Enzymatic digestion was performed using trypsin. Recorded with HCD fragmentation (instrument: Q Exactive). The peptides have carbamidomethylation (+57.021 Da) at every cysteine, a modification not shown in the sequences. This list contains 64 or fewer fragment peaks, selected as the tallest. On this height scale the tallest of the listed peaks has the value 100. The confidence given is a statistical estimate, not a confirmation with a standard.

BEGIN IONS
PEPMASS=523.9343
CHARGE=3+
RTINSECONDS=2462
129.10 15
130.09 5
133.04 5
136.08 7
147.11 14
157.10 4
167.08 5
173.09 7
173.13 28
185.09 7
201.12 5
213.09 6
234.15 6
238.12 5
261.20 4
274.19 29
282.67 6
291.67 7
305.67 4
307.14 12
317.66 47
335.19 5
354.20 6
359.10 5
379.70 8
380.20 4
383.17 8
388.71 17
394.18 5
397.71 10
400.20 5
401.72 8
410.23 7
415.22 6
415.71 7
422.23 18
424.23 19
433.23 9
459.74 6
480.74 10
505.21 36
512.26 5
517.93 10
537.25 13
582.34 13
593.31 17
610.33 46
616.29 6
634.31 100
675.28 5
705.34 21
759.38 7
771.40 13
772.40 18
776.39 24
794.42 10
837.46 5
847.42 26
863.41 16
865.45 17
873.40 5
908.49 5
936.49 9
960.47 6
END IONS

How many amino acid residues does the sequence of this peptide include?
The peptide is 15 residues long.

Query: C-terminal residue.
Lysine, symbol K.

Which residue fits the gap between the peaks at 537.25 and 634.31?
Observed 97.06, residue mass 97.05, matched to proline (P).

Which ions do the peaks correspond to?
{"y1 +K": 147.11, "y2 +S": 234.15, "y3 +T": 335.19, "y4 +S": 422.23, "y5 +D": 537.25, "y6 +P": 634.31, "y6(2+)": 317.66, "y7 +A": 705.34, "y9 +SA": 863.41, "y10 +P": 960.47, "y10(2+)": 480.74, "b3 +QDR": 400.20, "b5 +PL": 610.33, "b5(2+)": 305.67, "b6(2+) +P": 354.20, "b7 +S": 794.42, "b7(2+)": 397.71, "b8 +A": 865.45, "b8(2+)": 433.23, "b9 +A": 936.49, "y1-H2O": 129.10, "y1-NH3": 130.09, "y6-H2O": 616.29, "b3-NH3": 383.17, "b5-NH3": 593.31, "b7-H2O(2+)": 388.71, "b8-H2O(2+)": 424.23, "b9-H2O(2+)": 459.74, "a5": 582.34, "a8": 837.46, "a9": 908.49, "prec-H2O(3+)": 517.93, "internal-PS-CO": 157.10, "internal-PS-H2O": 167.08, "internal-PS": 185.09, "internal-PD": 213.09}

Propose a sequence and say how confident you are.
QDRPLPSAAPDSTSK, probability 0.99

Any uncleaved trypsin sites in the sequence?
No site was missed.